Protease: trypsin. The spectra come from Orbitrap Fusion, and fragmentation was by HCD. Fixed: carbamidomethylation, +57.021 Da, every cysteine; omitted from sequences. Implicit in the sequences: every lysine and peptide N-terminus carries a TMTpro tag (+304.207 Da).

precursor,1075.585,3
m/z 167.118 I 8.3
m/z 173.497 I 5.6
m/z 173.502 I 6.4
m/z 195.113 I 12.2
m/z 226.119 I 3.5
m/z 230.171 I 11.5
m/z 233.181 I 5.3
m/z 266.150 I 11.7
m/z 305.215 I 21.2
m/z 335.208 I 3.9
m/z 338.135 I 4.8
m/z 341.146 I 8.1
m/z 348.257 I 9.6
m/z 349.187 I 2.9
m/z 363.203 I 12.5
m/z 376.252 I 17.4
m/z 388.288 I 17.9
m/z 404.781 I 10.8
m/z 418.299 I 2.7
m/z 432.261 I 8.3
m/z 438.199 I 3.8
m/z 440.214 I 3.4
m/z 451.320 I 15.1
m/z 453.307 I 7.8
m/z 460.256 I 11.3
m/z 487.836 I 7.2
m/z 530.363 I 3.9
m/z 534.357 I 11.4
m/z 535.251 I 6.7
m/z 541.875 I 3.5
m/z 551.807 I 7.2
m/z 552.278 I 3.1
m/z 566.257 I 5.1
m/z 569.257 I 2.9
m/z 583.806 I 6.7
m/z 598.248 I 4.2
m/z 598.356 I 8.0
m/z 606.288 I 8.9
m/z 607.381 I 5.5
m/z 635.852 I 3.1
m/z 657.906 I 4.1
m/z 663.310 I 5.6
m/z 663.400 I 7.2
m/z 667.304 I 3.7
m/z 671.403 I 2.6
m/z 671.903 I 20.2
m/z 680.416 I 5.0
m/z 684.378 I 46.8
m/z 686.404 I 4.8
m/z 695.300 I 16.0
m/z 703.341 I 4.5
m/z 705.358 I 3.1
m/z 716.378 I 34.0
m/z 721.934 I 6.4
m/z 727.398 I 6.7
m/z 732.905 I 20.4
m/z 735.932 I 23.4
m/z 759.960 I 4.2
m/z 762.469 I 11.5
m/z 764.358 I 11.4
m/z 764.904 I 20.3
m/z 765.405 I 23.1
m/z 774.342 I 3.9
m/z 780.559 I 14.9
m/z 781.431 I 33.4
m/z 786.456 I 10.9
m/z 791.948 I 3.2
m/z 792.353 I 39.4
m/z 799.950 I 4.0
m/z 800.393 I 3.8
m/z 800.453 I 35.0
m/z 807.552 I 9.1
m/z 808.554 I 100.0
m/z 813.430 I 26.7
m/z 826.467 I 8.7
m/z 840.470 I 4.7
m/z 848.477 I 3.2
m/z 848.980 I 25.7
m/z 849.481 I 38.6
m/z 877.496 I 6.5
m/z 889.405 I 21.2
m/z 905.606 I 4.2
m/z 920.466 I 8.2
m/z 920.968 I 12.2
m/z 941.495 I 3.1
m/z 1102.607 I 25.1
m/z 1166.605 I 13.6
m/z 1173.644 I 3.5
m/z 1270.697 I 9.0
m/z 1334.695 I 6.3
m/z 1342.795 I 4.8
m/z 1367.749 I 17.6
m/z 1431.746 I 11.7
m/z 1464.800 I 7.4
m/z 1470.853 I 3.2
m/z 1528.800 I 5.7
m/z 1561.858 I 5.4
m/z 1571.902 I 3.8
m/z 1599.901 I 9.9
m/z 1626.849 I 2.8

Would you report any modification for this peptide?
Yes. The peptide carries the following: oxidation on M21.

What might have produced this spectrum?
AKPPPGGEQEPPPPAPQDVEM(ox)K
Confidence in the match: 0.99

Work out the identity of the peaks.
internal PP-CO: 167.118
internal PP: 195.113
internal PQ: 226.119
internal PPA: 266.150
whole tag: 305.215
internal PQD: 341.146
a_1: 348.257
internal PPPG: 349.187
internal PPPA: 363.203
b_1: 376.252
b_2 2+: 404.781
internal PPGGE: 438.199
internal PQDV: 440.214
y_1: 451.320
b_3 2+: 453.307
internal PPPPA: 460.256
internal KP: 530.363
y_2-CH4SO: 534.357
internal PPPGGE: 535.251
y_7-CH4SO 2+: 551.807
internal PPGGEQ: 566.257
internal PQDVE: 569.257
y_7 2+: 583.806
internal PGGEQE: 598.248
y_2: 598.356
internal PPAPQD: 606.288
b_7 2+: 607.381
y_3-CH4SO: 663.400
b_8 2+: 671.903
y_10-CH4SO 2+: 684.378
y_10 2+: 716.378
y_3: 727.398
y_11-CH4SO 2+: 732.905
b_9 2+: 735.932
y_4-CH4SO: 762.469
y_11 2+: 764.904
y_11 2+ 13C: 765.405
a_2: 780.559
y_12-CH4SO 2+: 781.431
b_10 2+: 800.453
b_2: 808.554
y_12 2+: 813.430
y_4: 826.467
b_11-NH3 2+: 840.470
b_11 2+: 848.980
b_11 2+ 13C: 849.481
y_5-CH4SO: 877.496
b_3: 905.606
y_5: 941.495
y_7-CH4SO: 1102.607
y_7: 1166.605
y_8-CH4SO: 1173.644
y_9-CH4SO: 1270.697
y_9: 1334.695
b_8: 1342.795
y_10-CH4SO: 1367.749
y_10: 1431.746
y_11-CH4SO: 1464.800
b_9: 1470.853
y_11: 1528.800
y_12-CH4SO: 1561.858
a_10: 1571.902
b_10: 1599.901

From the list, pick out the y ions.
y1, y2, y3, y4, y5, y7, y9, y10, y11 and y12.

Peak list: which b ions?
b1, b2, b3, b7, b8, b9, b10 and b11.